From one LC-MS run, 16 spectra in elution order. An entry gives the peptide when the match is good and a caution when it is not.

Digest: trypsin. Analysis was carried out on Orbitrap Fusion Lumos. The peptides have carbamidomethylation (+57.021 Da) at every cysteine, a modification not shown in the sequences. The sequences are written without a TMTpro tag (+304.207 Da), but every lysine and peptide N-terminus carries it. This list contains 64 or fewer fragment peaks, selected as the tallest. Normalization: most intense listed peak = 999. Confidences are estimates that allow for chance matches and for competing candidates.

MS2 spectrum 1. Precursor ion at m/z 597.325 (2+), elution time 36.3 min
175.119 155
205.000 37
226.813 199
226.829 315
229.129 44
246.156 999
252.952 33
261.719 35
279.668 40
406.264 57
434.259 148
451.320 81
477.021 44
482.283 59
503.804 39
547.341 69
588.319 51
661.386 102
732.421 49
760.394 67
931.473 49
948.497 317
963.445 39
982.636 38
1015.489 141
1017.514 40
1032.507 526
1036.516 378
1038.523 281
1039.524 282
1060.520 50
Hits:
#1 ELNATDAR, probability 90%
Mods: only the fixed ones
Intensity explained: 44%
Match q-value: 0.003
Order not fixed by the main ion series: T5-D6
Marked peaks: 246.156: y2 | 948.497: b6 | 175.119: y1 | 434.259: b1 | 661.386: b3 | 547.341: b2 | 760.394: y7 | 406.264: a1 | 588.319: prec-H2O^2+ | 732.421: b4 | 931.473: b6-NH3 | 229.129: y2-NH3

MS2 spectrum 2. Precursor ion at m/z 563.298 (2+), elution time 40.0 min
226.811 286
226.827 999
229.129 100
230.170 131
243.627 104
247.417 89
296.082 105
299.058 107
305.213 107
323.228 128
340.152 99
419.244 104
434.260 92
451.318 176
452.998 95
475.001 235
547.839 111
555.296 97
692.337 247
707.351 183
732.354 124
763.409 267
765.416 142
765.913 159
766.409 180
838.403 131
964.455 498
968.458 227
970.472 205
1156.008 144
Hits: unknown

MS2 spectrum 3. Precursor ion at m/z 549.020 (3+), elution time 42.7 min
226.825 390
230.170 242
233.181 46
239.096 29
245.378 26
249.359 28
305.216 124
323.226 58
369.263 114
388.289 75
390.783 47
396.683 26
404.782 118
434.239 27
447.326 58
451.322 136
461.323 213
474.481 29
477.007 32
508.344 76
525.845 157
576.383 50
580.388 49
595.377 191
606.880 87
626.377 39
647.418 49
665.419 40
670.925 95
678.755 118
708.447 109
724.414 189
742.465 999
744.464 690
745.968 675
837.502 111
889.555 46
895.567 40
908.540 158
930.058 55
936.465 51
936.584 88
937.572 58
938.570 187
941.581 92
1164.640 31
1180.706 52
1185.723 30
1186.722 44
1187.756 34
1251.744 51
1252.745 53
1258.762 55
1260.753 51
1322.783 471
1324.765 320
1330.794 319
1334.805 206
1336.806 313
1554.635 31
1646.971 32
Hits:
#1 KAIESGK, probability 99%
Mods: only the fixed ones
Intensity explained: 19%
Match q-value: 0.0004
Order not fixed by the main ion series: none
Marked peaks: 461.323: b3^2+ | 595.377: y3 | 724.414: y4 | 908.540: y6 | 525.845: b4^2+ | 451.322: y1 | 305.216: cleaved tag | 404.782: b2^2+ | 369.263: b1^2+ | 837.502: y5 | 508.344: y2

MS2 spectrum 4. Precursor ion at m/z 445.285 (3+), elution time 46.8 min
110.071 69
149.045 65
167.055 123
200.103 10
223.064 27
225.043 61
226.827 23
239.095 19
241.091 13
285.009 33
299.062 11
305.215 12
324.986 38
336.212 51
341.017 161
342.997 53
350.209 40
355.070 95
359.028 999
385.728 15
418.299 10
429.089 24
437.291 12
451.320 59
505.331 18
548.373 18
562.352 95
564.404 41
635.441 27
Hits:
#1 LSGHALK, probability 95%
Mods: only the fixed ones
Intensity explained: 17%
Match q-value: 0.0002
Order not fixed by the main ion series: none
Marked peaks: 562.352: b3 | 110.071: immonium H | 451.320: y1 | 564.404: y2 | 350.209: b4^2+ | 635.441: y3 | 505.331: b2 | 385.728: b5^2+ | 305.215: cleaved tag | 418.299: b1

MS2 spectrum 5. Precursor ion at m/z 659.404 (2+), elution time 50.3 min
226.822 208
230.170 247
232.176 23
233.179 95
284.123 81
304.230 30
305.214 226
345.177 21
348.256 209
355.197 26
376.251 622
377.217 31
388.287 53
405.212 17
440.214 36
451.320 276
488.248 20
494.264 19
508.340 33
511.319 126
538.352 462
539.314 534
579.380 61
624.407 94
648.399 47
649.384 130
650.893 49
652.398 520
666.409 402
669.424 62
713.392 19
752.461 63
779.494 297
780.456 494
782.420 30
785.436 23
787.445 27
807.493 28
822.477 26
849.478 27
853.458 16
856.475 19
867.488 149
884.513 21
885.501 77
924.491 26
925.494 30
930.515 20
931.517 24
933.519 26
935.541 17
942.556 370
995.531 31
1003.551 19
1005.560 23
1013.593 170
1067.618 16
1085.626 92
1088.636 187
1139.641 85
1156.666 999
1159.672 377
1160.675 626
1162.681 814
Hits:
#1 AYLSAGK, probability 55%
Marked peaks: 376.251: b1 | 539.314: b2 | 652.398: b3 | 666.409: y4 | 942.556: y6 | 779.494: y5 | 451.320: y1 | 305.214: cleaved tag | 348.256: a1 | 867.488: b6 | 649.384: y4-NH3 | 511.319: a2 | 624.407: a3 | 579.380: y3 | 650.893: prec-NH3^2+ | 648.399: y4-H2O | 508.340: y2 | 849.478: b6-H2O

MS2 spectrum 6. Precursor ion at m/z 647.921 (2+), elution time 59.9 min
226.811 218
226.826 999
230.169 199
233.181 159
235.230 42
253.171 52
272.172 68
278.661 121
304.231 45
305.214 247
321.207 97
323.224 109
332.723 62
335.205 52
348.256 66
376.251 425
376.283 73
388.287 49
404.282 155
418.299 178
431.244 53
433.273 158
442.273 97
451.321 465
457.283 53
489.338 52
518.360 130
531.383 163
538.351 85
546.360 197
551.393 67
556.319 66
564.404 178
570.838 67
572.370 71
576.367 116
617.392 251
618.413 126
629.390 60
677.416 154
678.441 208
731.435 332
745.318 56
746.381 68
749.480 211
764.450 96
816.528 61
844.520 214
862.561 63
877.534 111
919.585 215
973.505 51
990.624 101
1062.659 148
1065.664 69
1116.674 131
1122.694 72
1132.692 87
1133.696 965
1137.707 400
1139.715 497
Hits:
#1 AGLANLK, probability 90%
Mods: only the fixed ones
Intensity explained: 34%
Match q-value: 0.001
Order not fixed by the main ion series: none
Marked peaks: 451.321: y1 | 376.251: b1 | 731.435: b5 | 617.392: b4 | 305.214: cleaved tag | 919.585: y6 | 844.520: b6 | 749.480: y4 | 678.441: y3 | 546.360: b3 | 564.404: y2 | 433.273: b2 | 518.360: a3 | 348.256: a1 | 862.561: y5 | 816.528: a6

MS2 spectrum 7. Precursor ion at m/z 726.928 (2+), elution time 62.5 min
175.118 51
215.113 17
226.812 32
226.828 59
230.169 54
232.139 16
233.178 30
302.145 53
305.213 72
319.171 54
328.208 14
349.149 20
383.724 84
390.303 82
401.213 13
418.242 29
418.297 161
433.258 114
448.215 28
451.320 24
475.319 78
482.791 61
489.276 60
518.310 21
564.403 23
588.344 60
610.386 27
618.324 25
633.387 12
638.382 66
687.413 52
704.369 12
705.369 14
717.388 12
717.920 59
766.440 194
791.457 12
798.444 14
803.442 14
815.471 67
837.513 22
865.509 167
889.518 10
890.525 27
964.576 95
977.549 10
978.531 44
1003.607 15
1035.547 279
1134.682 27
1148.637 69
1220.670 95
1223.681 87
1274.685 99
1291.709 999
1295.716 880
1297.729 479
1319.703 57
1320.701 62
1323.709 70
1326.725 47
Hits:
#1 LGYQVVAVSGR, probability 99%
Mods: only the fixed ones
Intensity explained: 34%
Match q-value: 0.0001
Order not fixed by the main ion series: none
Marked peaks: 1035.547: y10 | 766.440: b4 | 865.509: b5 | 418.297: b1 | 964.576: b6 | 390.303: a1 | 475.319: b2 | 305.213: cleaved tag | 815.471: y8 | 638.382: b3 | 489.276: y5 | 588.344: y6 | 717.920: prec-H2O^2+ | 319.171: y3 | 302.145: y3-NH3 | 687.413: y7 | 175.118: y1 | 978.531: y9 | 418.242: y4 | 448.215: internal GYQV | 1134.682: b8 | 610.386: a3 | 837.513: a5 | 349.149: internal GYQ | 215.113: y2-NH3 | 232.139: y2 | 798.444: y8-NH3 | 401.213: y4-NH3
Further peaks fit a co-eluting peptide: GGTLTGVIK [z=2] - 451.320: y1 | 564.403: y2 | 633.387: b4 | 791.457: b6 | 890.525: b7 | 1003.607: b8

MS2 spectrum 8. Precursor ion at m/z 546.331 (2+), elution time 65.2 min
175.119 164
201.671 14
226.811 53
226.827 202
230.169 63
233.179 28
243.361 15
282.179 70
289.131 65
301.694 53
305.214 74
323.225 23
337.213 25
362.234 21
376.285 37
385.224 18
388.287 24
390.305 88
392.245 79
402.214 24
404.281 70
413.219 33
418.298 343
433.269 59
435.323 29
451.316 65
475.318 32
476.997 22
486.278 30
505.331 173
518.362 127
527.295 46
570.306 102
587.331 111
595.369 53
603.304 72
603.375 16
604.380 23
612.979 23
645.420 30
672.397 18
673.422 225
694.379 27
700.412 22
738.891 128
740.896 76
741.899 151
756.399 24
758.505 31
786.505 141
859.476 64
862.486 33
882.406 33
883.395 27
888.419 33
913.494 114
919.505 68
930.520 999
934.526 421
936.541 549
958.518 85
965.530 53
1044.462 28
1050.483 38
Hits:
#1 SLPALMR, probability 75%
Marked peaks: 673.422: b4 | 505.331: b2 | 175.119: y1 | 786.505: b5 | 587.331: y5 | 570.306: y5-NH3 | 392.245: b1 | 305.214: cleaved tag | 289.131: y2-NH3 | 758.505: a5 | 645.420: a4 | 402.214: y3-NH3 | 700.412: y6

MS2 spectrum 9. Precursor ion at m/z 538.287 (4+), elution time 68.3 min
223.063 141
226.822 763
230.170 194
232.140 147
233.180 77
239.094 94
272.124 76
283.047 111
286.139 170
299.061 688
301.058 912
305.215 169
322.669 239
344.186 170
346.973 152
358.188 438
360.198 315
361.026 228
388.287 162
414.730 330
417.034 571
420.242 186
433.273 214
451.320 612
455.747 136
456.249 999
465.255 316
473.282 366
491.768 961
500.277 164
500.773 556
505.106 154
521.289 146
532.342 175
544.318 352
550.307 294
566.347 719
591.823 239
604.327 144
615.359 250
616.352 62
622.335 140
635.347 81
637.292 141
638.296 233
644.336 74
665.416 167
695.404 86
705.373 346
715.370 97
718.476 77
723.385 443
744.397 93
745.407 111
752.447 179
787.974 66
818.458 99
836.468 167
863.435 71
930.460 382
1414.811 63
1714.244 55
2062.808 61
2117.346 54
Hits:
#1 DTTTIIDGVGEEAAIQGR, probability 99%
Mods: only the fixed ones
Intensity explained: 24%
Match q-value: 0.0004
Order not fixed by the main ion series: I6-V9, G10-E11, G17-R18
Marked peaks: 723.385: b4 | 930.460: y9 | 473.282: y4 | 544.318: y5 | 705.373: b4-H2O | 360.198: y3 | 615.359: y6 | 420.242: b1 | 286.139: internal IDG | 305.215: cleaved tag | 836.468: b5 | 232.140: y2 | 521.289: b2 | 604.327: b3-H2O | 622.335: b3 | 818.458: b5-H2O | 744.397: y7 | 272.124: internal DGV
Further peaks fit a co-eluting peptide: SHDALTAVTSLSVDK [z=4] - 451.320: y1 | 566.347: y2 | 644.336: b3 | 665.416: y3 | 715.370: b4 | 752.447: y4

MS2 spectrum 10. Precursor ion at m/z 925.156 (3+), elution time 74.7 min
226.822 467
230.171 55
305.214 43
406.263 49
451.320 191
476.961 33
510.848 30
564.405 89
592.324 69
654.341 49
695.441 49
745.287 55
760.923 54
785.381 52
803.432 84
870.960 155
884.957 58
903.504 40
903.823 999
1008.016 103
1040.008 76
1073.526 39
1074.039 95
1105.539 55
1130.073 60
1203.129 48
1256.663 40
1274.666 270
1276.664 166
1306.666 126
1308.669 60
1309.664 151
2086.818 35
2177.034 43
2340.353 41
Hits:
#1 TGEQFERPVTVGYM[Oxidation]YMLK, probability 90%
Mods: oxidation on M14
Intensity explained: 45%
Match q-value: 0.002
Order not fixed by the main ion series: G2-E3, Q4-G12, M14-Y15
Marked peaks: 903.823: prec-CH4SO^3+ | 451.320: y1 | 564.405: y2 | 803.432: b12^2+ | 1040.008: b15^2+ | 592.324: b3 | 884.957: b13^2+ | 1105.539: b16^2+ | 406.263: b1 | 695.441: y3 | 654.341: y8-NH3^2+ | 305.214: cleaved tag

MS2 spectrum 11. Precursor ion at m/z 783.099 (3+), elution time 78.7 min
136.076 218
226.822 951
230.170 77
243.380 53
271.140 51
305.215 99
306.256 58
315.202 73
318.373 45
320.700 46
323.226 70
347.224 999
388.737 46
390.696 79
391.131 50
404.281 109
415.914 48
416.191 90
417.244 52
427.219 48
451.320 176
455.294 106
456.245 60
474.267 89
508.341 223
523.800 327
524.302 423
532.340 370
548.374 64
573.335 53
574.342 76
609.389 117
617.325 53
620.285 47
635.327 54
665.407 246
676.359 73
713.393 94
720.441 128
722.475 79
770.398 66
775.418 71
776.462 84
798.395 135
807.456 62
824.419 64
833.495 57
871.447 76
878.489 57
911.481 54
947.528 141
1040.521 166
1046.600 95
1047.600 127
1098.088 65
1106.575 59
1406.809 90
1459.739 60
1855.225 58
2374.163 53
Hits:
#1 VQPFGNVVVYVDMSGK, probability 90%
Mods: only the fixed ones
Intensity explained: 20%
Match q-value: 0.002
Order not fixed by the main ion series: P3-F4, G5-N6, V8-S14
Marked peaks: 532.340: b2 | 508.341: y2 | 136.076: immonium Y | 451.320: y1 | 947.528: b6 | 404.281: b1 | 305.215: cleaved tag | 1046.600: b7 | 776.462: b4 | 824.419: y5-NH3

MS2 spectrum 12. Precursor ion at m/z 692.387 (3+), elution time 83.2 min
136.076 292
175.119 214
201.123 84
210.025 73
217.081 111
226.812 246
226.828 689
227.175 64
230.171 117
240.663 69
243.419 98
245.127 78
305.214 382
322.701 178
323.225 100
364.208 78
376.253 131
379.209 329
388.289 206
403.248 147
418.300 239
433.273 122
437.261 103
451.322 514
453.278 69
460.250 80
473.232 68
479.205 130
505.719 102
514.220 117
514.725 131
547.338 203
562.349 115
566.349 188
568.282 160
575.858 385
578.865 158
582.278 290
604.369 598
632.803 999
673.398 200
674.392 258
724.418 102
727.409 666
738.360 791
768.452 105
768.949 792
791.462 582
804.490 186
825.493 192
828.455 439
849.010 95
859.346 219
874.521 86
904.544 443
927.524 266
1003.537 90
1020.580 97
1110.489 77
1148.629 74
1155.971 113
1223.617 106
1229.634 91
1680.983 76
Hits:
#1 LWSLSEQVTPAVGVER, probability 98%
Mods: only the fixed ones
Intensity explained: 24%
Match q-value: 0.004
Order not fixed by the main ion series: S3-L4, S5-E6, P10-V12, G13-E15
Marked peaks: 727.409: y7 | 604.369: b2 | 828.455: y8 | 305.214: cleaved tag | 927.524: y9 | 418.300: b1 | 175.119: y1 | 673.398: b3-H2O | 804.490: b4 | 1020.580: b6 | 460.250: y4 | 364.208: y7^2+ | 1148.629: b7

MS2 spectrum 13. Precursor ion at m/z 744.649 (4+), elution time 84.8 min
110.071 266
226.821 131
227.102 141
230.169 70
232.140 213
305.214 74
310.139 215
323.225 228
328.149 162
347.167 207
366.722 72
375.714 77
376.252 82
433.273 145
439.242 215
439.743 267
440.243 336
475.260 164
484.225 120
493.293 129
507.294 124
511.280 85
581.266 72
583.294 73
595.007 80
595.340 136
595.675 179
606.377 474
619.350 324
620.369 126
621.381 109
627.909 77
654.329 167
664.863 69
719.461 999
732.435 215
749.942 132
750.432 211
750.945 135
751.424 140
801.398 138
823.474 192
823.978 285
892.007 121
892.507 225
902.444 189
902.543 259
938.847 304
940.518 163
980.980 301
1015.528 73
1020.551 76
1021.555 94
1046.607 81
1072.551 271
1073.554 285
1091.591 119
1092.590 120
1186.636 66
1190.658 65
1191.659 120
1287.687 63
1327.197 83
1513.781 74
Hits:
#1 QWILGLPGDATDYKLDDQYR, probability 80%
Marked peaks: 619.350: b2 | 980.980: y14^2+ | 902.543: b5 | 732.435: b3 | 654.329: y14^3+ | 433.273: b1 | 305.214: cleaved tag | 581.266: y4

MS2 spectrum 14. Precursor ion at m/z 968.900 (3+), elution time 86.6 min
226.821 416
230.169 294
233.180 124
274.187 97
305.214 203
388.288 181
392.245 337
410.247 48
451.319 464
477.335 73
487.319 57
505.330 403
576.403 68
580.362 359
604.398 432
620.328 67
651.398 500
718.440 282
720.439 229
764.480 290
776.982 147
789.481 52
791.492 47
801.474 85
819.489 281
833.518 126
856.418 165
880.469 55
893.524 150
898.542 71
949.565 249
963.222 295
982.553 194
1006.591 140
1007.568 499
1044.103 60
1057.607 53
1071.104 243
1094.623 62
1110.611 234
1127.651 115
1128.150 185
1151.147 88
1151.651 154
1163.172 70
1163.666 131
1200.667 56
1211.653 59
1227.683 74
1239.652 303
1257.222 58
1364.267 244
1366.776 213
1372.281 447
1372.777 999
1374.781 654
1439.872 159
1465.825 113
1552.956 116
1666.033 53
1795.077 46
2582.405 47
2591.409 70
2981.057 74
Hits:
#1 SLVNTYQEILKNELAEK, probability 99%
Mods: only the fixed ones
Intensity explained: 64%
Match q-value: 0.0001
Order not fixed by the main ion series: none
Marked peaks: 651.398: y3 | 1007.568: y6 | 451.319: y1 | 604.398: b3 | 505.330: b2 | 580.362: y2 | 392.245: b1 | 1239.652: b8 | 963.222: prec-NH3^3+ | 764.480: y4 | 718.440: b4 | 819.489: b5 | 949.565: b11^2+ | 1071.104: b13^2+ | 1110.611: b7 | 720.439: y7^2+ | 305.214: cleaved tag | 982.553: b6 | 1128.150: b14^2+ M+1 | 1439.872: y7 | 1151.651: y14^2+ M+1 | 893.524: y5 | 776.982: y8^2+ | 1006.591: b12^2+ | 1163.666: b15^2+ M+1 | 833.518: y9^2+ | 1552.956: y8 | 1127.651: b14^2+ | 1465.825: b10 | 1151.147: y14^2+ | 801.474: b5-H2O | 1227.683: b16^2+ | 477.335: a2 | 1163.172: b15^2+ | 576.403: a3 | 1211.653: a8 | 1257.222: y16^2+ | 487.319: b2-H2O | 1666.033: y9 | 789.481: internal LKNE | 791.492: a5 | 1795.077: y10

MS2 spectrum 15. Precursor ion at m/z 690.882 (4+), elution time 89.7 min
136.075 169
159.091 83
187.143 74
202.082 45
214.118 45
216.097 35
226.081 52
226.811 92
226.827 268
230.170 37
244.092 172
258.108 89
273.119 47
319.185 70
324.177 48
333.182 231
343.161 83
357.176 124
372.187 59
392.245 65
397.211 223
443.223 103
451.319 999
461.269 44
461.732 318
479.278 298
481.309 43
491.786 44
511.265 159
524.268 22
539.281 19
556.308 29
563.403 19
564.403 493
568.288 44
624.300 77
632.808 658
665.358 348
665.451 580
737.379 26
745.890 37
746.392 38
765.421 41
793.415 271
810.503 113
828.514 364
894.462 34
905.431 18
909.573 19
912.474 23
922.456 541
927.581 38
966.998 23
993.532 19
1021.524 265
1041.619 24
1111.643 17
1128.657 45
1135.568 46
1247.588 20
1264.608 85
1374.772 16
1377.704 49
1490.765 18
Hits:
#1 SSWQEVNELIAASNVYTIK, probability 99%
Mods: only the fixed ones
Intensity explained: 68%
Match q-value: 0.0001
Order not fixed by the main ion series: none
Marked peaks: 451.319: y1 | 665.451: y3 | 922.456: b5 | 564.403: y2 | 828.514: y4 | 665.358: b3 | 479.278: b2 | 793.415: b4 | 1021.524: b6 | 244.092: internal NE | 136.075: immonium Y | 357.176: internal QEV | 810.503: y4-H2O | 258.108: internal QE | 1264.608: b8 | 159.091: immonium W | 343.161: internal EVN | 392.245: b1 | 372.187: internal ASNV | 226.081: internal NE-H2O | 1377.704: b9 | 273.119: internal ASN | 1135.568: b7 | 202.082: internal SN | 214.118: internal VN | 1128.657: y7 | 461.269: b2-H2O | 765.421: a4 | 927.581: y5 | 216.097: internal NE-CO | 894.462: a5 | 1041.619: y6 | 1247.588: b8-NH3 | 909.573: y5-H2O | 993.532: a6 | 1490.765: b10 | 905.431: b5-NH3

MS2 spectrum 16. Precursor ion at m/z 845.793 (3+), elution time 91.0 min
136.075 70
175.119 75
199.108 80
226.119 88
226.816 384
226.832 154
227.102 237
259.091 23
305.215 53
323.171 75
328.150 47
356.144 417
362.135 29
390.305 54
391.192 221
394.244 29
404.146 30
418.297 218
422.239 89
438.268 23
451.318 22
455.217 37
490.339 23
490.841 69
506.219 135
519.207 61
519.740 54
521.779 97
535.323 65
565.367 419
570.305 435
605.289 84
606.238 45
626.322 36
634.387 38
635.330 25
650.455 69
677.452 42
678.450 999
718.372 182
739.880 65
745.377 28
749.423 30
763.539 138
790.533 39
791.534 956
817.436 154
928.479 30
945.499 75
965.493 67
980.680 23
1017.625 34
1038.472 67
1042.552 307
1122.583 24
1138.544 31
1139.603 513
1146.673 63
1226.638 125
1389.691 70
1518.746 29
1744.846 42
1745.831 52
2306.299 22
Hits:
#1 LFLIPEEYSPPQVLVDTDR, probability 99%
Mods: only the fixed ones
Intensity explained: 83%
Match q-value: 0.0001
Order not fixed by the main ion series: P5-E6, T17-D18
Marked peaks: 678.450: b3 | 791.534: b4 | 1139.603: y10 | 570.305: y10^2+ | 565.367: b2 | 356.144: internal PEE | 1042.552: y9 | 227.102: internal PE | 391.192: y3 | 418.297: b1 | 718.372: y6 | 817.436: y7 | 763.539: a4 | 506.219: y4 | 1226.638: y11 | 521.779: y9^2+ | 422.239: internal PPQV | 226.119: internal PQ | 605.289: y5 | 199.108: internal PE-CO | 323.171: internal PPQ | 945.499: y8 | 175.119: y1 | 1389.691: y12 | 136.075: immonium Y | 650.455: a3 | 535.323: internal PPQVL | 1146.673: b7 | 519.207: internal PEEY | 390.305: a1 | 305.215: cleaved tag | 606.238: internal PEEYS | 1744.846: y15 | 634.387: internal PPQVLV | 1017.625: b6 | 928.479: y8-NH3 | 1518.746: y13 | 1122.583: y10-NH3 | 259.091: internal EE | 438.268: internal PQVL